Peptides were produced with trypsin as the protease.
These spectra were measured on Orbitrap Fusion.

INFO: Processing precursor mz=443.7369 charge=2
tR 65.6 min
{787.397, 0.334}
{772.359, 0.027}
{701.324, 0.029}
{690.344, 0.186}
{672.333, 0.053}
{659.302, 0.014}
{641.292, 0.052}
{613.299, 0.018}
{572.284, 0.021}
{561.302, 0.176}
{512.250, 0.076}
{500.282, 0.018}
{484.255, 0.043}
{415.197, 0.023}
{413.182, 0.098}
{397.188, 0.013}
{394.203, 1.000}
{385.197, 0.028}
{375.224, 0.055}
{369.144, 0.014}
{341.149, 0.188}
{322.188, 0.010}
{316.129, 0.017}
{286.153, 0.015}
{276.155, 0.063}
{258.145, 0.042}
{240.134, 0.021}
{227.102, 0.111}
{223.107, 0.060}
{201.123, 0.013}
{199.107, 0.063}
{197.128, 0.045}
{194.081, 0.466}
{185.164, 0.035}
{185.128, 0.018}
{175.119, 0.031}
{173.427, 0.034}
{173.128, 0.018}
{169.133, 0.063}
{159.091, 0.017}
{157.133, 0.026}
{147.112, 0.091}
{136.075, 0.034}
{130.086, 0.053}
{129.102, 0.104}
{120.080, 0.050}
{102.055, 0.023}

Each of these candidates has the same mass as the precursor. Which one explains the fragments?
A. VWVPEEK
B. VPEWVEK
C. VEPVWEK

B fits best.

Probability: 0.99
Peaks accounted for: 102.055 immonium E; 129.102 y1-H2O; 130.086 y1-NH3; 147.112 y1; 159.091 immonium W; 169.133 a2; 197.128 b2; 199.107 PE-CO internal; 227.102 PE internal; 258.145 y2-H2O; 276.155 y2; 286.153 WV internal; 316.129 EW internal; 375.224 y3; 385.197 y6-H2O 2+; 394.203 y6 2+; 397.188 EWV-H2O internal; 413.182 PEW internal; 415.197 EWV internal; 484.255 a4; 512.250 b4; 561.302 y4; 641.292 PEWVE internal; 672.333 y5-H2O; 690.344 y5; 787.397 y6